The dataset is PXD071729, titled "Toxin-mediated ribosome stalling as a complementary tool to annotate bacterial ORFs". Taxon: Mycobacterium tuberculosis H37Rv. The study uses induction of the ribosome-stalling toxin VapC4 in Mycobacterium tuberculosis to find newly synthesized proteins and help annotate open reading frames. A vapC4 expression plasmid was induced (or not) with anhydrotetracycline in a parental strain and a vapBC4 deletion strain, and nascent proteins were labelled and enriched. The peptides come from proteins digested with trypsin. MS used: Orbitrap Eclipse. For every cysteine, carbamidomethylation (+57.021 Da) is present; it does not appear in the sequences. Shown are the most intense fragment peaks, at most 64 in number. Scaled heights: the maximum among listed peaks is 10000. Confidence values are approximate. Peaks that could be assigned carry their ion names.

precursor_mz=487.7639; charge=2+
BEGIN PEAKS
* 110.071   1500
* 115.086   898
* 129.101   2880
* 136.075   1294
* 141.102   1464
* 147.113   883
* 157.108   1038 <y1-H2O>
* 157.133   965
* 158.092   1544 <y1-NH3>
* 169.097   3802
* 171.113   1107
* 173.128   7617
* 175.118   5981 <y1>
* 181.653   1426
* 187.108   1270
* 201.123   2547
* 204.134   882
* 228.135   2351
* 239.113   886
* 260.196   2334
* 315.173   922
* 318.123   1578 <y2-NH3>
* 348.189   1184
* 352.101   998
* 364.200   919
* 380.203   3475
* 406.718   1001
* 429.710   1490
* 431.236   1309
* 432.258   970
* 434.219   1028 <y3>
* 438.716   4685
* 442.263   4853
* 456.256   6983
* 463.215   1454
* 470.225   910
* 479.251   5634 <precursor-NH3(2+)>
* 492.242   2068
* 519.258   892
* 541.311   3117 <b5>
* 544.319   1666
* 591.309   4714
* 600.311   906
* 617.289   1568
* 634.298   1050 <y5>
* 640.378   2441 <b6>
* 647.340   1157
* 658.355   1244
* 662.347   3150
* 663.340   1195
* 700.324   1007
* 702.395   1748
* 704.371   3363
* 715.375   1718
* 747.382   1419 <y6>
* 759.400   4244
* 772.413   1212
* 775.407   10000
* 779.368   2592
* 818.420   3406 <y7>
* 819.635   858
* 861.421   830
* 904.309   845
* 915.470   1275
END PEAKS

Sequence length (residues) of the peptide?
Residues: 8.

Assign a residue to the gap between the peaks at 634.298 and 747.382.
Peak-to-peak difference 113.084; matches leucine or isoleucine (L/I), residue mass 113.084.

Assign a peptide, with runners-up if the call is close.
RALAEVCR
How sure: 99%

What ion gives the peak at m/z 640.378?
m/z 640.378 is b6: the first 6 residues (RALAEV), charge 1+.